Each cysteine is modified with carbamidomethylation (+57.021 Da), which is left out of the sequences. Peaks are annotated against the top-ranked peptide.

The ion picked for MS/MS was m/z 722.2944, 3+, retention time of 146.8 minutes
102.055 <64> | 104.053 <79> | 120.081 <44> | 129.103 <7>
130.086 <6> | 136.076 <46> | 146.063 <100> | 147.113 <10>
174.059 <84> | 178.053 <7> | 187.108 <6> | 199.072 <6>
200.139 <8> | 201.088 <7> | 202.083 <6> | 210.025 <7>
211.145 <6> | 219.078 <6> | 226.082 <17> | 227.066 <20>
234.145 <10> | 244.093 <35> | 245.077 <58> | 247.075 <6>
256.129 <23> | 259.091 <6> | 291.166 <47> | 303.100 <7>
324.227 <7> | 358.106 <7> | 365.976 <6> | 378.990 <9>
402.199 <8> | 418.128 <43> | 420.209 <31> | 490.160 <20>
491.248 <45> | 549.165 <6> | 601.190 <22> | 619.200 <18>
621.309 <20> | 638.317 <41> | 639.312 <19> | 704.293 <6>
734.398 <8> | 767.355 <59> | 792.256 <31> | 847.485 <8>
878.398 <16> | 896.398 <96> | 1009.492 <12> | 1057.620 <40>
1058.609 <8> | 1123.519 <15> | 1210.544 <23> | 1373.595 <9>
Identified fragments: 147.113: y1 | 234.145: y2 | 291.166: y3 | 420.209: y4 | 491.248: y5 | 638.317: y6 | 767.355: y7 | 896.398: y8 | 1009.492: y9 | 1123.519: y10 | 1210.544: y11 | 1373.595: y12 | 174.059: b1 | 303.100: b2 | 418.128: b3 | 549.165: b4 | 792.256: b6 | 129.103: y1-H2O | 130.086: y1-NH3 | 402.199: y4-H2O | 878.398: y8-H2O | 146.063: a1 | 201.088: internal AE | 202.083: internal SN | 219.078: internal DM-CO | 226.082: internal NE-H2O | 227.066: internal ED-H2O | 244.093: internal NE | 245.077: internal ED | 247.075: internal DM | 259.091: internal EE | 490.160: internal EDMN | 102.055: imm E | 104.053: imm M | 120.081: imm F | 136.076: imm Y
Possible peptides:
- [Acetyl]-MEDMNEYSNIEEFAEGSK (99%)
PTMs: acetylation on the N-terminus; Elemental formula: C90H133N21O37S2; Monoisotopic mass: 2163.8613 Da; Precursor mass error: +0.0 ppm; Cleavages seen: 16 of 17; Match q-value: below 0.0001; Source protein: Heterogeneous nuclear ribonucleoprotein D-like (HNRNPDL, O14979); Location: 120-137; Protein's organism: Homo sapiens

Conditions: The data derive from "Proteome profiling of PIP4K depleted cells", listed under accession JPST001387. The sample was obtained from Homo sapiens. Experimental condition: strain: U2OS; material: cells. Proteins were digested with trypsin. Which instrument? Q Exactive.